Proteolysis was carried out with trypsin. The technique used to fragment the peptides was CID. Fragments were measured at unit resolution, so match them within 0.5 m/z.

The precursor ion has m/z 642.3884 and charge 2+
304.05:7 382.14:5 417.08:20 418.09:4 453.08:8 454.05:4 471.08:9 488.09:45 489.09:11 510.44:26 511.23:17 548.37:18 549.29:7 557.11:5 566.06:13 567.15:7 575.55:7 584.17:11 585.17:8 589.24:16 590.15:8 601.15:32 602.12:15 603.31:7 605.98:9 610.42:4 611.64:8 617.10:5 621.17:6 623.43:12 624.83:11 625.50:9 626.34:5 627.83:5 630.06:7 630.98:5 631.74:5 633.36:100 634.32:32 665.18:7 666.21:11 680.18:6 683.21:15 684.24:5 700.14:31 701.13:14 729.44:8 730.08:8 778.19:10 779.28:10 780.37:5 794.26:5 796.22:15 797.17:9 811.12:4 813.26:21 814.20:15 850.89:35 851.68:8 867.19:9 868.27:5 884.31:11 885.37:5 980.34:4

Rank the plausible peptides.
#1 LGTQALVLALER | 99%

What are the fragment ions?
304.05 [y2]; 382.14 [b4-H2O]; 417.08 [y3]; 418.09 [y3 13C]; 453.08 [b5-H2O]; 471.08 [b5]; 488.09 [y4]; 489.09 [y4 13C]; 557.11 [y10 2+]; 566.06 [b6-H2O]; 584.17 [b6]; 601.15 [y5]; 602.12 [y5 13C]; 633.36 [precursor-H2O 2+]; 665.18 [b7-H2O]; 666.21 [b7-NH3]; 683.21 [b7]; 684.24 [b7 13C]; 700.14 [y6]; 701.13 [y6 13C]; 778.19 [b8-H2O]; 779.28 [b8-NH3]; 780.37 [b8-NH3 13C]; 796.22 [b8]; 797.17 [b8 13C]; 813.26 [y7]; 884.31 [y8]; 885.37 [y8 13C]; 980.34 [b10]

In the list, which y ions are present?
y2, y3, y4, y5, y6, y7, y8 and y10.

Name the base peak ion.
m/z 633.36 represents precursor-H2O 2+, namely the whole peptide after loss of water.

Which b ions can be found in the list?
b5, b6, b7, b8 and b10.